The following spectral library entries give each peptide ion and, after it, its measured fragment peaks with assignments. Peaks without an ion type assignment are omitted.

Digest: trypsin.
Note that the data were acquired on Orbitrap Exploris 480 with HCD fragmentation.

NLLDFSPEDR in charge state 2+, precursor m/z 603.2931
  {102.055, 0.04} (imm E)
  {120.081, 0.05} (imm F)
  {175.119, 0.23} (y(1))
  {199.180, 0.04} (internal-LL-CO)
  {200.139, 1.00} (a(2))
  {227.175, 0.03} (internal-LL)
  {228.134, 0.47} (b(2))
  {290.146, 0.06} (y(2))
  {323.208, 0.03} (b(3)-H2O)
  {324.190, 0.03} (b(3)-NH3)
  {341.218, 0.17} (b(3))
  {456.249, 0.04} (b(4))
  {499.212, 0.04} (y(4)-NH3)
  {516.241, 0.18} (y(4))
  {750.341, 0.44} (y(6))
  {865.368, 0.81} (y(7))
  {978.453, 0.83} (y(8))
How sure: 99%

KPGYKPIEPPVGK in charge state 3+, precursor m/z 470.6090
  {101.107, 0.07} (a(1))
  {102.055, 0.11} (imm E)
  {129.102, 1.00} (y(1)-H2O)
  {130.086, 0.11} (y(1)-NH3)
  {136.076, 0.20} (imm Y)
  {147.113, 0.18} (y(1))
  {204.134, 0.16} (y(2))
  {446.240, 0.08} (b(4))
  {464.936, 0.08} (precursor-NH3 3+)
  {497.310, 0.27} (y(5))
  {557.304, 0.11} (b(5)-NH3)
  {641.365, 0.31} (y(12) 2+)
  {836.489, 0.18} (y(8))
How sure: 99%